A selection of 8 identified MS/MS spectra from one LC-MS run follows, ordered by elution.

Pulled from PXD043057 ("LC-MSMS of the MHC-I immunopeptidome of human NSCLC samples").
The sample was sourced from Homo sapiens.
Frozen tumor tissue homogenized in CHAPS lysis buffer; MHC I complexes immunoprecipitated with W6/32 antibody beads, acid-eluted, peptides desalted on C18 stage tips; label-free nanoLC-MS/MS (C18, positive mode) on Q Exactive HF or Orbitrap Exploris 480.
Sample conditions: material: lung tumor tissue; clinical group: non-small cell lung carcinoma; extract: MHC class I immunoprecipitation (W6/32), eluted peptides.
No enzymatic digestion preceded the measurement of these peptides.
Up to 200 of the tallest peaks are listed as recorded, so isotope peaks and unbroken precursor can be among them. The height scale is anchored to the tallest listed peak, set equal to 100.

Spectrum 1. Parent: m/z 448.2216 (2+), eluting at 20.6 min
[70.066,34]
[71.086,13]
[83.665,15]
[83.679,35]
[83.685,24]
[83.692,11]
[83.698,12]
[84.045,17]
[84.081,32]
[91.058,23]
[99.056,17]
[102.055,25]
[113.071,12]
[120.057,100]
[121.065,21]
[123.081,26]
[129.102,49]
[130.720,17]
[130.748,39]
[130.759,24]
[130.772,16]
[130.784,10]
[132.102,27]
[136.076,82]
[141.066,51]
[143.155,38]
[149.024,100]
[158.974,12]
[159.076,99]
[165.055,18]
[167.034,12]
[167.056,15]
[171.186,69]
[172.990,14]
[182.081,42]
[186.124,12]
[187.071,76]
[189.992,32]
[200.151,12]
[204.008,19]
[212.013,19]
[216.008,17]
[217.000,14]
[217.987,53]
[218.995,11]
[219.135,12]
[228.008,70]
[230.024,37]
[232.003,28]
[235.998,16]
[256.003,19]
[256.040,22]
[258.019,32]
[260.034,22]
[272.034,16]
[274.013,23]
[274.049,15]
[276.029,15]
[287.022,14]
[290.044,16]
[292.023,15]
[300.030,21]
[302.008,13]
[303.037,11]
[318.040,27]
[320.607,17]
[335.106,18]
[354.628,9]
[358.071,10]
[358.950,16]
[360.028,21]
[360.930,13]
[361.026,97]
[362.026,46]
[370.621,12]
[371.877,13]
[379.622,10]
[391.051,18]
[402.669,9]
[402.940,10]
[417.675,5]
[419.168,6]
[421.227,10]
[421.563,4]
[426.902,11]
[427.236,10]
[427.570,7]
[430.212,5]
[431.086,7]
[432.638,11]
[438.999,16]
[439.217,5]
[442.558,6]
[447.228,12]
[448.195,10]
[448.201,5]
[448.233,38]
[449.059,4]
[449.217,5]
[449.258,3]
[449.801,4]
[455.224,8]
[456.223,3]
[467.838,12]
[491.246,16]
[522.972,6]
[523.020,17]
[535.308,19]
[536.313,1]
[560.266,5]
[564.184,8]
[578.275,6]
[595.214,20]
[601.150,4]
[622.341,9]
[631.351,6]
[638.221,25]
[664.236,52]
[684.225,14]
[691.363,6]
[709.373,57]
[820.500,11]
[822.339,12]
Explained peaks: y1 132.10 | y2 219.14 | y5 535.31 | y6 622.34 | y7 709.37 | b2 187.07 | y7-H2O 691.36 | a2 159.08 | precursor-H2O++ 439.22 | E-H2O immonium 84.05 | K-NH3 immonium 84.08 | E immonium 102.06 | y5 M+1 536.31
Possible peptides:
  GESSSKTSI, probability 90%

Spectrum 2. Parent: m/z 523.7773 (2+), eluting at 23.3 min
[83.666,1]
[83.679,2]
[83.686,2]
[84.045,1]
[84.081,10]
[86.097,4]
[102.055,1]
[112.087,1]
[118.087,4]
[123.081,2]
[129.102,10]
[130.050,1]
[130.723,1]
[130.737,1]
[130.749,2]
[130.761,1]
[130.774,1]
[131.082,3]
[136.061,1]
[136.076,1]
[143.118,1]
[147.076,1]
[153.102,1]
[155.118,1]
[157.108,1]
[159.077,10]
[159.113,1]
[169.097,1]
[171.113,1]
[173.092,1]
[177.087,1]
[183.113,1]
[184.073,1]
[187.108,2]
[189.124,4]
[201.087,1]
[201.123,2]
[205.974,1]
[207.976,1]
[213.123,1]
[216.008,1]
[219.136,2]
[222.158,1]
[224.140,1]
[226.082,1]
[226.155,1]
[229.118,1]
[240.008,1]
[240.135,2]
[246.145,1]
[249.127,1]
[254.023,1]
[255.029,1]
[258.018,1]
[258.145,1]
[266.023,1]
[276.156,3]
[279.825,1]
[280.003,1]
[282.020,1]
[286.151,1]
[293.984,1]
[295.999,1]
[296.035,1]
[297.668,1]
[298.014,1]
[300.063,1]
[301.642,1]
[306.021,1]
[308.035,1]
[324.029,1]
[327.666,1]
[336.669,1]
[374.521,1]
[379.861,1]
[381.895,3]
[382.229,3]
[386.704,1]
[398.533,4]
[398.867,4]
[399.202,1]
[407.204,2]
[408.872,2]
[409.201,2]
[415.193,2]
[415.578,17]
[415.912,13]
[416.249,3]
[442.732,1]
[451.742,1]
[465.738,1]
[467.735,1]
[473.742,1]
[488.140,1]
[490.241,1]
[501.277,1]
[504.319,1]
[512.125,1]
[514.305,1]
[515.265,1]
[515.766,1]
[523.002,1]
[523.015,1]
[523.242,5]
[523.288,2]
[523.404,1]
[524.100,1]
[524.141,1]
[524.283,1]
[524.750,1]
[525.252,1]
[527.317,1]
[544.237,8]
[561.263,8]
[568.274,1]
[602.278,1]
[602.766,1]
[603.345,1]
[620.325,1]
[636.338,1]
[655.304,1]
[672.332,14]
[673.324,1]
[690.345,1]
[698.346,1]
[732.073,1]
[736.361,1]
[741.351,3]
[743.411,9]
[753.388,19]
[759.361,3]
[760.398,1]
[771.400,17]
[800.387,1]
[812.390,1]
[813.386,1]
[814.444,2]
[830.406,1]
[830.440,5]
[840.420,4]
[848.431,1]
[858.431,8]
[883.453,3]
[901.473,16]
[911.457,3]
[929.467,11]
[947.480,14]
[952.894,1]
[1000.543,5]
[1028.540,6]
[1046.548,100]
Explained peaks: y1 118.09 | y2 189.12 | y3 276.16 | b2 286.15 | b3 415.19 | b4 544.24 | b5 672.33 | b5++ 336.67 | b6 771.40 | b7 858.43 | b8 929.47 | y2-H2O 171.11 | y3-H2O 258.15 | b5-NH3 655.30 | b5-H2O++ 327.67 | b6-H2O 753.39 | b7-H2O 840.42 | b8-H2O 911.46 | a7 830.44 | a8 901.47 | precursor-NH3++ 515.27 | precursor 1046.55 | E-H2O immonium 84.05 | K-NH3 immonium 84.08 | E immonium 102.06 | R-NH3 immonium 112.09 | precursor-NH3++ M+1 515.77
Possible peptides:
  REEEKVSAV, probability 99%

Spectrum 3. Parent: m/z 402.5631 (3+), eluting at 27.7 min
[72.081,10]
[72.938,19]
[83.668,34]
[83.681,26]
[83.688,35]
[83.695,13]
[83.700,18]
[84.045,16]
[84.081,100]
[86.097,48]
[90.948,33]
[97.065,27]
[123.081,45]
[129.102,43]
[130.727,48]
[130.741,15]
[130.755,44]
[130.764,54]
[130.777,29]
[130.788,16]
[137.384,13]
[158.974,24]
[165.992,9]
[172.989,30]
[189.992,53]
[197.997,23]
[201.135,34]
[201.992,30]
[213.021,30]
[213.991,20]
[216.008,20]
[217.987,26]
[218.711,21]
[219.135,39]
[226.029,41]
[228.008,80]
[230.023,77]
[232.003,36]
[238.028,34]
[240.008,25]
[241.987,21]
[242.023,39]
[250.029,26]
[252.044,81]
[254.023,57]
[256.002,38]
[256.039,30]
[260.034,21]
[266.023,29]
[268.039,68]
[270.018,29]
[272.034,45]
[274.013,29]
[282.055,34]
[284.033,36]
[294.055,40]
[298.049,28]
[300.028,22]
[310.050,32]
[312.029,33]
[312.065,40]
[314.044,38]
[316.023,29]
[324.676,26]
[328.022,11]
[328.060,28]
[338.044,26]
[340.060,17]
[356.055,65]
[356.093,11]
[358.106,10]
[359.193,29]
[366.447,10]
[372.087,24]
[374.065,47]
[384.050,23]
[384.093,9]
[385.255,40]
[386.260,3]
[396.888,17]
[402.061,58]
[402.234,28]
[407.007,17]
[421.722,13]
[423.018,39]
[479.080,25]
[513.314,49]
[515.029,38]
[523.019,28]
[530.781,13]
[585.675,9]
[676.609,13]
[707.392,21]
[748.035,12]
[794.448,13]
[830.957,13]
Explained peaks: y3 385.26 | y4 513.31 | y6 707.39 | y9-NH3++ 530.78 | precursor-NH3+++ 396.89 | E-H2O immonium 84.05 | K-NH3 immonium 84.08 | L/I immonium 86.10 | y3 M+1 386.26
Possible peptides:
  KEIQGHQPRI, probability 90%

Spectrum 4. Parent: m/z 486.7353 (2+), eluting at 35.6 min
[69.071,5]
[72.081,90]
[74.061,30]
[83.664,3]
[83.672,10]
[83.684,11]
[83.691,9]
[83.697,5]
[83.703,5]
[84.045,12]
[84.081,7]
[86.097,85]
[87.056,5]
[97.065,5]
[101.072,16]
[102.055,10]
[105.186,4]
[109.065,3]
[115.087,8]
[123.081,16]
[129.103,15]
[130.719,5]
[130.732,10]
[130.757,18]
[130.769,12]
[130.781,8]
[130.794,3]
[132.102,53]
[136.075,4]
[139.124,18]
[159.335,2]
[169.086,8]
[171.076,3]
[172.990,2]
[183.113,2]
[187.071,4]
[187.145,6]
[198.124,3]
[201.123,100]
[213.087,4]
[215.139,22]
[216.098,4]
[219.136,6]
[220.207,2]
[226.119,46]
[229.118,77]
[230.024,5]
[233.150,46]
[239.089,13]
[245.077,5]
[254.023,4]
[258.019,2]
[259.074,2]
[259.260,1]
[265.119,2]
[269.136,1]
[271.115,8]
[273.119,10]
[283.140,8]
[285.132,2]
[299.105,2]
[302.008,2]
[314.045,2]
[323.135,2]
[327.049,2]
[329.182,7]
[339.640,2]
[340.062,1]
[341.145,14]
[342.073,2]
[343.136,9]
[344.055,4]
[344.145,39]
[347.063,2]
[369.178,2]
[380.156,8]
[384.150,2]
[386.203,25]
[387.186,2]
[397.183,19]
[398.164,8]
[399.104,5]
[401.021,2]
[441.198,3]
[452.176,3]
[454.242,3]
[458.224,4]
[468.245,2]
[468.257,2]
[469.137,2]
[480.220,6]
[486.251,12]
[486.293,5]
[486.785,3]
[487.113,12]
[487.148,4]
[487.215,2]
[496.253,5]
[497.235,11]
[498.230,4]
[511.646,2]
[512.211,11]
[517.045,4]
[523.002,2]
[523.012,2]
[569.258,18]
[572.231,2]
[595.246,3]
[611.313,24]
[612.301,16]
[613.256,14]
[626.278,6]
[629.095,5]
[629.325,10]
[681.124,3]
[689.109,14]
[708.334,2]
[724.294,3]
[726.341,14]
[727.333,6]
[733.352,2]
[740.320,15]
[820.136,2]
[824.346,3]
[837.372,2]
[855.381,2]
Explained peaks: y1 132.10 | y2 233.15 | y6 629.33 | b2 229.12 | b3 344.15 | b4 441.20 | b5 569.26 | b6 626.28 | b7 740.32 | y2-H2O 215.14 | y3-H2O 329.18 | y4-H2O 386.20 | y4-NH3 387.19 | y6-H2O 611.31 | y6-NH3 612.30 | y7-H2O 726.34 | y8-H2O 855.38 | b8-NH3 824.35 | a2 201.12 | PQ-CO internal 198.12 | DP internal 213.09 | NT internal 216.10 | PQ internal 226.12 | ED internal 245.08 | GNT internal 273.12 | PQG internal 283.14 | DPQ internal 341.15 | PQGN internal 397.18 | DPQG internal 398.16 | PQGNT internal 498.23 | V immonium 72.08 | T immonium 74.06 | E-H2O immonium 84.05 | L/I immonium 86.10 | N immonium 87.06 | Q immonium 101.07 | E immonium 102.06
Possible peptides:
  VEDPQGNTI, probability 99%

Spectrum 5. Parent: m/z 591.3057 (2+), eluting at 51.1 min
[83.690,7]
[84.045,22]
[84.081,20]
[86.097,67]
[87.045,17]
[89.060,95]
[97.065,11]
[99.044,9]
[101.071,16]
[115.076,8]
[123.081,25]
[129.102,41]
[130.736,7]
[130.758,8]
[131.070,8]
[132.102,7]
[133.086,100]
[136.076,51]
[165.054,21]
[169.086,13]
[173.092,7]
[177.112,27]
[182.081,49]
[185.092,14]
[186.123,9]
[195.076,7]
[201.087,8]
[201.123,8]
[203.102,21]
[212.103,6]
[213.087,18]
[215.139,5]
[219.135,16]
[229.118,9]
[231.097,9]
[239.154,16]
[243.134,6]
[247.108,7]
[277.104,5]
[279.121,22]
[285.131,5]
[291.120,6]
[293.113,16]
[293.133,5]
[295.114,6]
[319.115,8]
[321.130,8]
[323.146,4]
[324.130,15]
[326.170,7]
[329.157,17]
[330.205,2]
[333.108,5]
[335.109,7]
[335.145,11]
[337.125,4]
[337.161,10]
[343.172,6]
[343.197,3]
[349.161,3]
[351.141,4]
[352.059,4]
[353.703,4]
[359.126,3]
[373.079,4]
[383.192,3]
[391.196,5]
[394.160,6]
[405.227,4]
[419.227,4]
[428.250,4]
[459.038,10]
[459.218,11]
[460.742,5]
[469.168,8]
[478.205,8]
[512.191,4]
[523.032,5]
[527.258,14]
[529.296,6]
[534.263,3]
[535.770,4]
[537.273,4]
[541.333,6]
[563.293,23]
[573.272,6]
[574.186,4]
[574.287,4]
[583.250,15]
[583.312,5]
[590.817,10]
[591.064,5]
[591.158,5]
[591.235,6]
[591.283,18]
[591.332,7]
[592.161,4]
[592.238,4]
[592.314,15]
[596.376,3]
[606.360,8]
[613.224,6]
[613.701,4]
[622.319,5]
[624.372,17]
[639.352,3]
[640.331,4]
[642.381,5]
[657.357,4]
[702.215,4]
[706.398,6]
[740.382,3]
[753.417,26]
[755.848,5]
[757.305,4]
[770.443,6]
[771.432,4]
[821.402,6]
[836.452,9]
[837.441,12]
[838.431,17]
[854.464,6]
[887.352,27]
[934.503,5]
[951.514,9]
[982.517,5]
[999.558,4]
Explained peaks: y1 182.08 | y7 838.43 | y8 951.51 | b2 231.10 | b5 529.30 | b6 642.38 | b7 771.43 | y2-NH3 293.11 | y3-NH3 394.16 | y7-NH3 821.40 | b2-H2O 213.09 | b3-H2O 326.17 | b4-H2O 383.19 | b6-H2O 624.37 | b7-H2O 753.42 | b8-H2O 854.46 | b9-H2O 982.52 | a2 203.10 | GKLE internal 428.25 | E-H2O immonium 84.05 | K-NH3 immonium 84.08 | L/I immonium 86.10 | Q immonium 101.07 | Y immonium 136.08
Possible peptides:
  ETLGKLETQY, probability 99%

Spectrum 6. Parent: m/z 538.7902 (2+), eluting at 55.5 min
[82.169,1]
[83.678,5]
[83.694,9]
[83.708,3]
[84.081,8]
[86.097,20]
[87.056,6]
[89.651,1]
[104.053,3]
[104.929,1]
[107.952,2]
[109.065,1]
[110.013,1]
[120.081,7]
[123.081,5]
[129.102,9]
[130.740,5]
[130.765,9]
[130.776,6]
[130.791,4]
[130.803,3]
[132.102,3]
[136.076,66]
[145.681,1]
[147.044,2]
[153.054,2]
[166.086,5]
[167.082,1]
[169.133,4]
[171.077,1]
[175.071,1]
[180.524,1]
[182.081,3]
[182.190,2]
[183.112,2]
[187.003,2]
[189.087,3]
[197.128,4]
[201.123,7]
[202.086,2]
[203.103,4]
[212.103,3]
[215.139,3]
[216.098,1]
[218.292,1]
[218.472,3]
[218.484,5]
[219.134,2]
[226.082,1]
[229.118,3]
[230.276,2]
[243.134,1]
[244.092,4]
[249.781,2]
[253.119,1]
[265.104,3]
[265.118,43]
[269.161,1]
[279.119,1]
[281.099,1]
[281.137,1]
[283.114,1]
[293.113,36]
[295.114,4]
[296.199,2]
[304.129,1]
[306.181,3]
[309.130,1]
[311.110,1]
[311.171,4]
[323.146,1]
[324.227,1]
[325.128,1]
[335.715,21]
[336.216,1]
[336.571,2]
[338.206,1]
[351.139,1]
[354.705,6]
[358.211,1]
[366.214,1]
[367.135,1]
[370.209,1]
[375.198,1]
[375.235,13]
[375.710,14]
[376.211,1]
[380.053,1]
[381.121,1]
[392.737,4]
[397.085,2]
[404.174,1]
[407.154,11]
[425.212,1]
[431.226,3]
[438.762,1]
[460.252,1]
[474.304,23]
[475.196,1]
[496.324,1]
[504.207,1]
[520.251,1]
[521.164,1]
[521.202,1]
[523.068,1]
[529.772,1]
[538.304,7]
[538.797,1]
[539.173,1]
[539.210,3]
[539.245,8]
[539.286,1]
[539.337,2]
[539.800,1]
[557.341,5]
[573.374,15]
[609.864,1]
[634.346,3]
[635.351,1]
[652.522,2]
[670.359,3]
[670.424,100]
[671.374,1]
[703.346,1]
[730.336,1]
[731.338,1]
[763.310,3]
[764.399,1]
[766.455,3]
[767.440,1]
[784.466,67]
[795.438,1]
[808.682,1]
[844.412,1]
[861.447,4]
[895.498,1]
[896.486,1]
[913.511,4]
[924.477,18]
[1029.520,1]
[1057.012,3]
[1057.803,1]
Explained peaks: y1 132.10 | y3 375.24 | y4 474.30 | y5 573.37 | y6 670.42 | y6++ 335.72 | y7 784.47 | y7++ 392.74 | y8 913.51 | b2 293.11 | b3 407.15 | b4 504.21 | y3-NH3 358.21 | y7-H2O 766.46 | y7-NH3 767.44 | y8-H2O 895.50 | y8-NH3 896.49 | a2 265.12 | PV-CO internal 169.13 | PV internal 197.13 | NP internal 212.10 | EN-CO internal 216.10 | EN-H2O internal 226.08 | EN internal 244.09 | PVV internal 296.20 | NPV internal 311.17 | L/I immonium 86.10 | N immonium 87.06 | Y immonium 136.08 | y6++ M+1 336.22
Possible peptides:
  YENPVVSRI, probability 98%

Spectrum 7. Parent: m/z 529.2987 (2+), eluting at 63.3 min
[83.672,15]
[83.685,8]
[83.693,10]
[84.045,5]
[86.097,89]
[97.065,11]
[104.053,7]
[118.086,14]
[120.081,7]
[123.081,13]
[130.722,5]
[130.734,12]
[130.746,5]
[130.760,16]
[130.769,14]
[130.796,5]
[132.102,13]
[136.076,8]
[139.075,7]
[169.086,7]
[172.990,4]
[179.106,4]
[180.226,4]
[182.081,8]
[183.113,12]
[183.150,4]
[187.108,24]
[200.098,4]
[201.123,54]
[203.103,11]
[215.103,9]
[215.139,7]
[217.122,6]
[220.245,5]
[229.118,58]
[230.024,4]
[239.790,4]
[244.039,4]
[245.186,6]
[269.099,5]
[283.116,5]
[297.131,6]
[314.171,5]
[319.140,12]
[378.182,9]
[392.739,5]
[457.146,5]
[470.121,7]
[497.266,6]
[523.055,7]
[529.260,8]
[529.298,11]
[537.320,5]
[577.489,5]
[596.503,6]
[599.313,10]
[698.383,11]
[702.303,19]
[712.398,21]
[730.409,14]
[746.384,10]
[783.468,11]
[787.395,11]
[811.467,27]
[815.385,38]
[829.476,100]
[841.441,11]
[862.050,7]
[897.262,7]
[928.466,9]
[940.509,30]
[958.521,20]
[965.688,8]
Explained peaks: y1 118.09 | y6 730.41 | y7 829.48 | y8 958.52 | b2 229.12 | b5 599.31 | b6 698.38 | b7 811.47 | b8 940.51 | y6-H2O 712.40 | a2 201.12 | a7 783.47 | precursor++ 529.30 | VD-CO internal 187.11 | VD internal 215.10 | E-H2O immonium 84.05 | L/I immonium 86.10
Possible peptides:
  VEVDRVLEV, probability 99%

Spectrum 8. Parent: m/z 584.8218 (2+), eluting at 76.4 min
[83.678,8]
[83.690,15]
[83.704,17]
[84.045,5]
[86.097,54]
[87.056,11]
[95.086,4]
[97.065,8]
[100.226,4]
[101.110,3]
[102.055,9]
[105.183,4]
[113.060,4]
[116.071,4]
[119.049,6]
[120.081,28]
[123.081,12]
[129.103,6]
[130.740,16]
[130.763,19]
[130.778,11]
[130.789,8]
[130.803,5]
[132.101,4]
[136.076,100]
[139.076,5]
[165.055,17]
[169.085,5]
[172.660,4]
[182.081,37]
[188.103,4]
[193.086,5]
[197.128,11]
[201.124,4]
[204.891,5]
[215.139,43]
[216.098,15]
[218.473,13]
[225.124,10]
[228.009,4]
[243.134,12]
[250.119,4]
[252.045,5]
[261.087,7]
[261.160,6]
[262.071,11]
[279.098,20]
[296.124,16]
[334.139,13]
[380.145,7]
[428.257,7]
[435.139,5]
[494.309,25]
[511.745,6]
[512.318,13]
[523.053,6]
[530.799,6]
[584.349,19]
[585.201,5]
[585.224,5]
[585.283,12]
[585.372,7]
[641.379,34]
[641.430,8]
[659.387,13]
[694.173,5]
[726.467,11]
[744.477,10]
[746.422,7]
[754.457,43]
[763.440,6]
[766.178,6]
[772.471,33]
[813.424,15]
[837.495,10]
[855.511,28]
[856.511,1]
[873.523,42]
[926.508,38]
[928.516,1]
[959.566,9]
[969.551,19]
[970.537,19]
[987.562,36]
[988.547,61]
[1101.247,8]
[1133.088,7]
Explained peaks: y1 182.08 | y2 296.12 | y6 813.42 | y7 926.51 | b2 243.13 | b4 512.32 | b5 659.39 | b6 772.47 | b7 873.52 | b8 987.56 | y2-NH3 279.10 | y3-NH3 380.15 | b2-H2O 225.12 | b4-H2O 494.31 | b5-H2O 641.38 | b6-H2O 754.46 | b7-H2O 855.51 | b7-H2O++ 428.26 | b8-H2O 969.55 | b8-NH3 970.54 | a1 102.06 | a2 215.14 | a6 744.48 | a8 959.57 | TN-CO internal 188.10 | TN internal 216.10 | FL internal 261.16 | E-H2O immonium 84.05 | L/I immonium 86.10 | N immonium 87.06 | F immonium 120.08 | Y immonium 136.08 | b7-H2O M+1 856.51
Possible peptides:
  EIIRFLTNY, probability 99%